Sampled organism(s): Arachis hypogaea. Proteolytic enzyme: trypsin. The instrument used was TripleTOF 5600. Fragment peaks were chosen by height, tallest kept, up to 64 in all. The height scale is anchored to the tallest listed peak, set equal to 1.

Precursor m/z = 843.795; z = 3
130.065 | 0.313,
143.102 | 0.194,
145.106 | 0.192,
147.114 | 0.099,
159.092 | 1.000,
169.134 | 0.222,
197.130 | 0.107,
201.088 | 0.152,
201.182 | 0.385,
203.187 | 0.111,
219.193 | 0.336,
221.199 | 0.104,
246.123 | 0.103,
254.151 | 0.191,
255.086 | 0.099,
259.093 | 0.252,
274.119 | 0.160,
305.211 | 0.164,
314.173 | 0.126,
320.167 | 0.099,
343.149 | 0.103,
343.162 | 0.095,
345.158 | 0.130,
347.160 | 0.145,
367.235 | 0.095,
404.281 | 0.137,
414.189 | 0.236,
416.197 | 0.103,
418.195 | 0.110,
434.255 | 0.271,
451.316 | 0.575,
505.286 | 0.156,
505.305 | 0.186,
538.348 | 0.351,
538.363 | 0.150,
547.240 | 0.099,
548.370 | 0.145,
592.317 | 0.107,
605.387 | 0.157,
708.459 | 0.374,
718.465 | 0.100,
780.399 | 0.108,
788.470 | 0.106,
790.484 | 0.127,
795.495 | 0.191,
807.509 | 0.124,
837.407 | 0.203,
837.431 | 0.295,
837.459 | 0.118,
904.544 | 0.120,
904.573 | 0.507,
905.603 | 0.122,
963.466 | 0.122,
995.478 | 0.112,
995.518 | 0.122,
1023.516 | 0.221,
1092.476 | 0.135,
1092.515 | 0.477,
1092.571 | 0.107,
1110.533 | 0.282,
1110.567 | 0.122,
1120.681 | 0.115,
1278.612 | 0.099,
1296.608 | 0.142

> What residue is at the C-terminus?
Lysine [K].

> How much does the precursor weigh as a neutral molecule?
Using (m/z − 1.00728) × 3, the mass is 2528.363 Da.

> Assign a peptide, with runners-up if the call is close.
[iTRAQ8plex]-EASTSGWSWISEPVGISK[iTRAQ8plex] (0.99)

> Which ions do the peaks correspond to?
y1 at 451.316, y2 at 538.348, y4 at 708.459, y5 at 807.509, y6 at 904.573, b1 at 434.255, b2 at 505.286, b3 at 592.317, b5 at 780.399, b6 at 837.431, b7 at 1023.516, b8 at 1110.533, b9 at 1296.608, y5-NH3 at 790.484, b8-H2O at 1092.515, b9-H2O at 1278.612, internal WS-CO at 246.123, internal WS at 274.119, internal PVGI at 367.235, Imm-W at 159.092, whole tag at 305.211

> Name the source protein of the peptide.
Beta-galactosidase (Ahy_A08g039298, A0A445BVV8), residues 454 to 471 (shared; other genes: 1).